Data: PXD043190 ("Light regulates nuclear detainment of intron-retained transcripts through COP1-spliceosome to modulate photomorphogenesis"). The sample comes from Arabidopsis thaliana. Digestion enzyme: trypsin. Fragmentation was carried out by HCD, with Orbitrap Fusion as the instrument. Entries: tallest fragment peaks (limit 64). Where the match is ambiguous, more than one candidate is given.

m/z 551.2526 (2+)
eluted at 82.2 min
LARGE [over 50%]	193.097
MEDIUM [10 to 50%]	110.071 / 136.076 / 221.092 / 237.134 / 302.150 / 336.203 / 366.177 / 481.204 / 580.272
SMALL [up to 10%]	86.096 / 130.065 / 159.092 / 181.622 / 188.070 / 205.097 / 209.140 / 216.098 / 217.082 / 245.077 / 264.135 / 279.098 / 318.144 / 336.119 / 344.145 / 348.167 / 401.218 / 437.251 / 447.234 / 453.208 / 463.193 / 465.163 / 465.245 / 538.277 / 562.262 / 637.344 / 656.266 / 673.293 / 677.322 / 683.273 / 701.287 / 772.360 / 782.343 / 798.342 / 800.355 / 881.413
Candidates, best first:
* GYDEVHVPW | 99%
Formula: C52H68N12O15
Mass error: -1.9 ppm
Bonds covered: 7 of 8
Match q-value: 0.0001
Precursor neutral mass: 1100.491 Da
Ion assignments: y1+ 205.097, y2+ 302.150, y3+ 401.218, y4+ 538.277, y5+ 637.344, y7+ 881.413, b2+ 221.092, b3+ 336.119, b4+ 465.163, b6+ 701.287, b7+ 800.355, b6-H2O+ 683.273, b7-H2O+ 782.343, a2+ 193.097, a6+ 673.293, a7+ 772.360, VH-CO internal 209.140, DE-CO internal 217.082, VH internal 237.134, DE internal 245.077, YD internal 279.098, VHV internal 336.203, DEV internal 344.145, EVH-H2O internal 348.167, EVH internal 366.177, EVHV internal 465.245, DEVH internal 481.204, Imm-H 110.071, Imm-Y 136.076, Imm-W 159.092